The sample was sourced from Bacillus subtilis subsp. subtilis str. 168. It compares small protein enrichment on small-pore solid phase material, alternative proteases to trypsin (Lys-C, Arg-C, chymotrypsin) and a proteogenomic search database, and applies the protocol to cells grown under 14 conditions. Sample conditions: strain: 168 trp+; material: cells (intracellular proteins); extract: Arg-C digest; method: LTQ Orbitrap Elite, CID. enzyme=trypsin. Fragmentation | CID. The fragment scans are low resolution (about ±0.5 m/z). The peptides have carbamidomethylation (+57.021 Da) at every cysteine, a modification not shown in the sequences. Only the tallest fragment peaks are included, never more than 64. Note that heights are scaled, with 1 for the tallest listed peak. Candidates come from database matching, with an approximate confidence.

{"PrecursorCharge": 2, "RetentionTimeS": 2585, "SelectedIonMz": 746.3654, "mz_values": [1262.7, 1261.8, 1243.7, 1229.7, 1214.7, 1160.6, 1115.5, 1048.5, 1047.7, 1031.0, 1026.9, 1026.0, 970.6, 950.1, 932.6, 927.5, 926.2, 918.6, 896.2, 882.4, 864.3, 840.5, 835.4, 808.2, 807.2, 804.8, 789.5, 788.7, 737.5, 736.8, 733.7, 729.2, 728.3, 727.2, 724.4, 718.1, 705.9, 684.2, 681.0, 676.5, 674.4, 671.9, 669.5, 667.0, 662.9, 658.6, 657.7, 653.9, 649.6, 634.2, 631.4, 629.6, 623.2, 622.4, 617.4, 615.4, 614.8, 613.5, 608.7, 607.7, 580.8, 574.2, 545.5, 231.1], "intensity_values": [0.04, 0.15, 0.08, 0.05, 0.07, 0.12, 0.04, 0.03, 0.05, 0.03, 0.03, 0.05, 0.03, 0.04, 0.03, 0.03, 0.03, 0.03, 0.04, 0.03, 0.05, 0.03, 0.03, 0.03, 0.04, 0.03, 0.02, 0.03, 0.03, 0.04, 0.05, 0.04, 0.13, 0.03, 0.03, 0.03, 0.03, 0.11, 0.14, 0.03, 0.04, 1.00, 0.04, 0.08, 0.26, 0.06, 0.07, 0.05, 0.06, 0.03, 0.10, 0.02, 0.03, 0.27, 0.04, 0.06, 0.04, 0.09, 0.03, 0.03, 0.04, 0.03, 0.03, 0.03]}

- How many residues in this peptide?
  13 residues long.

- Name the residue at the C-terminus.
  It is leucine or isoleucine (L/I).

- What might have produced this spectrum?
  1. KDSLTEDEELTVL: 90%

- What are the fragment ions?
  b5 (545.5), b6 (674.4), b8 (918.6), b9 (1047.7), b10 (1160.6), b11 (1261.8), b11^2+ (631.4), b12^2+ (681.0), b11-H2O (1243.7), b12-H2O^2+ (671.9), b11 iso1 (1262.7)

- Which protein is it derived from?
  Uncharacterized protein YqeY (yqeY, P54464), residues 42 to 54.

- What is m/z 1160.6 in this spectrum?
  m/z 1160.6 is assigned as b10, that is, the first 10 residues (KDSLTEDEEL), charge 1+.

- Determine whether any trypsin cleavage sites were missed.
  1, on the C-terminal side of K1.

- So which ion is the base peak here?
  m/z 671.9 is b12-H2O^2+: the first 12 residues (KDSLTEDEELTV), charge 2+ after loss of water.